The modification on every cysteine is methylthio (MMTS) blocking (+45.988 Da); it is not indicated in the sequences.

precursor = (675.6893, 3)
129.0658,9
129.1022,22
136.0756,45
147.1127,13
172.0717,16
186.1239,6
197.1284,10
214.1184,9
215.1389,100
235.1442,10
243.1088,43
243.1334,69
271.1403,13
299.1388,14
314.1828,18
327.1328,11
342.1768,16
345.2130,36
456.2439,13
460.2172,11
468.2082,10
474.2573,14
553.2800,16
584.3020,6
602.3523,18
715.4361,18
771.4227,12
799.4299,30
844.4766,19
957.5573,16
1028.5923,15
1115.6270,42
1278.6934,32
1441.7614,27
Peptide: LEAGNVYYSALEIKEPTK [99%]
Mods: none
Elemental formula: C92H145N21O30
Monoisotopic mass: 2024.0466 Da
Intensity explained: 86%
Taxon: Caenorhabditis elegans
Precursor neutral mass: 2024.046 Da
Peak labels:
mz,ion
147.1127,y1 +K
345.2130,y3 +PT
474.2573,y4 +E
602.3523,y5 +K
715.4361,y6 +I
844.4766,y7 +E
957.5573,y8 +L
1028.5923,y9 +A
1115.6270,y10 +S
1278.6934,y11 +Y
1441.7614,y12 +Y
243.1334,b2 +LE
584.3020,b6
129.1022,y1-H2O
456.2439,y4-H2O
468.2082,b5-NH3
215.1389,a2
129.0658,internal-AG
172.0717,internal-GN
186.1239,internal-NV-CO
214.1184,internal-NV
243.1088,internal-AGN
271.1403,internal-GNV
299.1388,internal-YY-CO
327.1328,internal-YY
342.1768,internal-AGNV
136.0756,imm. Y

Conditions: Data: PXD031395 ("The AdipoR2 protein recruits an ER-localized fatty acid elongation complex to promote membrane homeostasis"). Species in the dataset: Caenorhabditis elegans and Homo sapiens. Sample conditions: material: whole worms; extract: anti-HA immunoprecipitate; method: Q Exactive HF, HCD. The enzyme used for digestion was trypsin. Ion dissociation was performed by HCD.